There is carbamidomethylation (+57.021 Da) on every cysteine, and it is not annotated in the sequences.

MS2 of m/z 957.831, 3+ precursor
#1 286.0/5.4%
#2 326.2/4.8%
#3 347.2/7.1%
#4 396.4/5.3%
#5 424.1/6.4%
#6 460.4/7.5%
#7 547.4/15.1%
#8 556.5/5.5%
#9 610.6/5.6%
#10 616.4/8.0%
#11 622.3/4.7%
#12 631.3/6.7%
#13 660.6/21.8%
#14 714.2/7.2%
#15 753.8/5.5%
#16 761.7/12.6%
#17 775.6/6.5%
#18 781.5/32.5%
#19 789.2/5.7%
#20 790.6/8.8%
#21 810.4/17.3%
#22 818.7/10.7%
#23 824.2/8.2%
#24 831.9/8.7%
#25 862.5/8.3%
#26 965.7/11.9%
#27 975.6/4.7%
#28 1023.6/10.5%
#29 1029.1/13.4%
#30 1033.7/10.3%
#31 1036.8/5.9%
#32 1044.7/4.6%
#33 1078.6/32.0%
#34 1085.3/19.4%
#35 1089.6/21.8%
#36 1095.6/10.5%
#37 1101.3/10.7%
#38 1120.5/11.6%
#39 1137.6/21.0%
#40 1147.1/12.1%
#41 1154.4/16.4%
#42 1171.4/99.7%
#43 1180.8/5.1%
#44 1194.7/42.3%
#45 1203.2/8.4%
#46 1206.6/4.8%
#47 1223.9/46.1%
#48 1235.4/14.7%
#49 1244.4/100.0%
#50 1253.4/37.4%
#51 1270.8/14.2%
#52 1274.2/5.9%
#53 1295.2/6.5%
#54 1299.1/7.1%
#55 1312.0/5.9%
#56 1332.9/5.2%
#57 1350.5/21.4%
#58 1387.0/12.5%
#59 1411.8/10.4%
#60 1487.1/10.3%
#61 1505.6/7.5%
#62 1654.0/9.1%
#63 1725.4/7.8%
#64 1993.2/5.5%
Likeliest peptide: [+43.0058]-QNVVPTVLALGSDVDMDVLTTLSLGDR, probability 85%
PTMs: carbamylation on the N-terminus
Elemental formula: C122H207N33O44S
Explained intensity: 38%
Backbone bonds with an ion: 13 of 26
From protein: Collagen alpha-2(VI) chain (COL6A2, P12110)
Precursor neutral mass: 2870.471 Da
Residues whose order the peaks leave open: Q1-N2, P5-T6, L8-A9, G11-V18, T21-L22, G25-R27
Annotated peaks: y24++ 1244.4, y23++ 1194.7, b7 781.5, b10 1078.6, y6 or b13-H2O++ 660.6, b22-H2O++ 1154.4, y5 547.4, y24-H2O++ 1235.4, y7 761.7, b9 965.7, y21++ 1095.6, y8 862.5, y4 460.4, y3 347.2, b19-NH3 1993.2, b2 286.0, b23++ 1206.6, y9 975.6

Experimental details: organism=Homo sapiens. Conditions of this sample: material: fimbria; clinical group: healthy; extract: ECM-enriched fraction. Enzyme used for proteolysis: trypsin. Mass spectrometer used: Q Exactive. Expect fragment mass errors of up to 0.5 m/z.